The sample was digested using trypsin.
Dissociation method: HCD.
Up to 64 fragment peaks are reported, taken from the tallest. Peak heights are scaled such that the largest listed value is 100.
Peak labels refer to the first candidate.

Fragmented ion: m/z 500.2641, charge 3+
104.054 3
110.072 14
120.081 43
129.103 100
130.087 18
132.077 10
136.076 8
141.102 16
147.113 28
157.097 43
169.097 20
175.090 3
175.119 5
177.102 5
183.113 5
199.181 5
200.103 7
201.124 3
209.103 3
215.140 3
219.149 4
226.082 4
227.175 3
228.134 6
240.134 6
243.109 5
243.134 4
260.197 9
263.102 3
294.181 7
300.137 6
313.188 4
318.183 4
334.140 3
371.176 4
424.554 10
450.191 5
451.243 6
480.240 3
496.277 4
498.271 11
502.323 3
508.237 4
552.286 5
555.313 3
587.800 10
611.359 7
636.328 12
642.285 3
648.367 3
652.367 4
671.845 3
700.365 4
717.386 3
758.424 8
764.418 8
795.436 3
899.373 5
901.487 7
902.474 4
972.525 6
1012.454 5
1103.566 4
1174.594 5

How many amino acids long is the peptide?
It contains 14 residues.

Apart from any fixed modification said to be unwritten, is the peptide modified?
None.

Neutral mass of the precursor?
Result 1497.770 Da; calc: (m/z − 1.00728) × 3.

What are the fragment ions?
y1 +K at 147.113; y2 +L at 260.197; y4 +EL at 502.323; y6 +FD at 764.418; y7 +H at 901.487; y7(2+) at 451.243; y8 +A at 972.525; y9 +M at 1103.566; y9(2+) at 552.286; y10 +A at 1174.594; y10(2+) at 587.800; y11(2+) +P at 636.328; y11(3+) at 424.554; y12(2+) +A at 671.845; b2 +GV at 157.097; b3 +A at 228.134; y1-NH3 at 130.087; a2 at 129.103; internal AP-CO at 141.102; internal AP at 169.097; internal LL-CO at 199.181; internal AH at 209.103; internal EL-CO at 215.140; internal LL at 227.175; internal APA at 240.134; internal EL at 243.134; internal FD at 263.102; internal PAM at 300.137; internal APAM at 371.176; internal PAMAH at 508.237; immonium M at 104.054; immonium H at 110.072; immonium F at 120.081

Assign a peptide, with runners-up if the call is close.
GVAPAMAHFDELLK (confidence 0.99)